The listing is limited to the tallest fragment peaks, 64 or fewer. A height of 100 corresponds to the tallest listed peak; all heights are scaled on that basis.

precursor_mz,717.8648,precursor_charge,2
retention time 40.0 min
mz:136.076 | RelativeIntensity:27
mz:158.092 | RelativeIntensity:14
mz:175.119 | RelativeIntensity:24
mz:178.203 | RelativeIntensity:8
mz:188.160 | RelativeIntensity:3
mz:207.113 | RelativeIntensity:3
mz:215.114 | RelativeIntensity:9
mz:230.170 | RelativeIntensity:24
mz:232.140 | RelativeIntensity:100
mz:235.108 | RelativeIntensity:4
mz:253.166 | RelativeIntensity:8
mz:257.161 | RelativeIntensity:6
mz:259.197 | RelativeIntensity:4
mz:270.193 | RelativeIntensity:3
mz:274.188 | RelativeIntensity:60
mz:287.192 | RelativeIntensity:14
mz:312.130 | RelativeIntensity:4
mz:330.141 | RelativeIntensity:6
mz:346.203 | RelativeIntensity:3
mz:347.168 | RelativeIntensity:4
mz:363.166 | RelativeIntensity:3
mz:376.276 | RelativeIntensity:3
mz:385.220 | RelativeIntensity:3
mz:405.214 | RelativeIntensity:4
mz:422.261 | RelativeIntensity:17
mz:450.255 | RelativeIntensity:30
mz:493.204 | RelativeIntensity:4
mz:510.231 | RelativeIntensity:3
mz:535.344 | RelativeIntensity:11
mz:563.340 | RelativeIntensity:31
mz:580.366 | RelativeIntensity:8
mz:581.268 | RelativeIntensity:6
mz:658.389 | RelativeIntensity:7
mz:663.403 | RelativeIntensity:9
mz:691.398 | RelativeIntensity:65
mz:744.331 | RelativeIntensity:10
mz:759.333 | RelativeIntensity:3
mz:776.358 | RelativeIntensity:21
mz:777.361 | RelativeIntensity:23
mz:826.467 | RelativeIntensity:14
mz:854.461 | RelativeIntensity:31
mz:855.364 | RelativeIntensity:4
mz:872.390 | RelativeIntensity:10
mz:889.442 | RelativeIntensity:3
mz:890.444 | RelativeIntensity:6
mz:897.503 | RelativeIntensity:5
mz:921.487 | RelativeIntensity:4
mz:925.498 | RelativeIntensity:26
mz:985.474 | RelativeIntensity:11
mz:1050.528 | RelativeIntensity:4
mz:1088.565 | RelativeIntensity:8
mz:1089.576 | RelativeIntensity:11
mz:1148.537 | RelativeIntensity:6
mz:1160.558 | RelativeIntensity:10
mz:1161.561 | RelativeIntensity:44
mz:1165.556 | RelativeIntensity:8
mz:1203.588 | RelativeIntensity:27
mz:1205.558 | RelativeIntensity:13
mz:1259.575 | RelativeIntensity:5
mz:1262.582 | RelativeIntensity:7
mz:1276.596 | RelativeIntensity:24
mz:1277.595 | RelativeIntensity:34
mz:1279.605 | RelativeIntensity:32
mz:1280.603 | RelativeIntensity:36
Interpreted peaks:
175.119: y1 +R
232.140: y2 +G
347.168: y3 +D
510.231: y4 +Y
581.268: y5 +A
744.331: y6 +Y
872.390: y7 +Q
985.474: y8 +L
1148.537: y9 +Y
287.192: b1 +[TMT6plex]-G
450.255: b2 +Y
563.340: b3 +L
691.398: b4 +Q
854.461: b5 +Y
925.498: b6 +A
1088.565: b7 +Y
1203.588: b8 +D
158.092: y1-NH3
215.114: y2-NH3
330.141: y3-NH3
493.204: y4-NH3
855.364: y7-NH3
259.197: a1
422.261: a2
535.344: a3
663.403: a4
826.467: a5
897.503: a6
207.113: YA-CO internal
235.108: YA internal
363.166: QYA internal
405.214: YLQ internal
136.076: immonium Y
230.170: cleaved tag
Plausible peptides:
  [TMT6plex]-GYLQYAYDGR, firm, 99%
Modified residues: a TMT 6/10/11-plex tag on the N-terminus; Formula: C63[13C]4H96N15[15N]O19; Calculated mass: 1433.7142 Da; Backbone bonds with an ion: 9 of 9; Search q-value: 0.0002; Measured neutral mass: 1433.715 Da

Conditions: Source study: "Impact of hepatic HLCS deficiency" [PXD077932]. Sample origin: Mus musculus. The protease here was trypsin. Data were collected with HCD fragmentation on Orbitrap Fusion Lumos.